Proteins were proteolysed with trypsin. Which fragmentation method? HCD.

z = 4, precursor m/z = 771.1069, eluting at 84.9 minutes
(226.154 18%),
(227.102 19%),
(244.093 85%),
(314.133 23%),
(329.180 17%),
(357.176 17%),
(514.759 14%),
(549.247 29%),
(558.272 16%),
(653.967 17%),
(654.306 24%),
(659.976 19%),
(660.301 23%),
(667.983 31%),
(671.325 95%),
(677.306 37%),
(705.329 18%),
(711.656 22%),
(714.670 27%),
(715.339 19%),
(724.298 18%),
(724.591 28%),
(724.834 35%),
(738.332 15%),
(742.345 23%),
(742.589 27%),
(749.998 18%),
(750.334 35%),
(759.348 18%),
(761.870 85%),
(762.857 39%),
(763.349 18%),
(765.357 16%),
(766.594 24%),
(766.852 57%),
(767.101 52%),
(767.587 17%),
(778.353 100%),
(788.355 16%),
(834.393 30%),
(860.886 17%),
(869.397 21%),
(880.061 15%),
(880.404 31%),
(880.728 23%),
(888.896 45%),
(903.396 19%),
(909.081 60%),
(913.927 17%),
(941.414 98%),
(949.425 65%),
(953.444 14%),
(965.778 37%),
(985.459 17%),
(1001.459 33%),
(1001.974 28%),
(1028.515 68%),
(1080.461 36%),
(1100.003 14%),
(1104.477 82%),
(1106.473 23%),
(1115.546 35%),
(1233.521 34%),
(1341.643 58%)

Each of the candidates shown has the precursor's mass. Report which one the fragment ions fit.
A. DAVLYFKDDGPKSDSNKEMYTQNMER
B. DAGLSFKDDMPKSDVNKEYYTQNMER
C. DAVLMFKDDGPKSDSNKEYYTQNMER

Best fit: B

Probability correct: 99%
Peak annotations: 549.247 is y4 | 677.306 is y5 | 778.353 is y6 | 941.414 is y7 | 1104.477 is y8 | 1233.521 is y9 | 738.332 is y11++ | 888.896 is y14++ | 1001.459 is y16++ | 667.983 is y16+++ | 711.656 is y17+++ | 749.998 is y18+++ | 788.355 is y19+++ | 880.061 is y21+++ | 909.081 is y22+++ | 965.778 is y24+++ | 724.591 is y24++++ | 742.345 is y25++++ | 244.093 is b3 | 357.176 is b4 | 834.393 is b8 | 949.425 is b9 | 1080.461 is b10 | 860.886 is b16++ | 659.976 is b18+++ | 329.180 is a4 | 766.594 is parent-H2O++++ | 766.852 is parent-NH3++++ | 226.154 is int(PK) | 742.589 is y25++++ iso1 | 750.334 is y18+++ iso1 | 767.101 is parent-NH3++++ iso1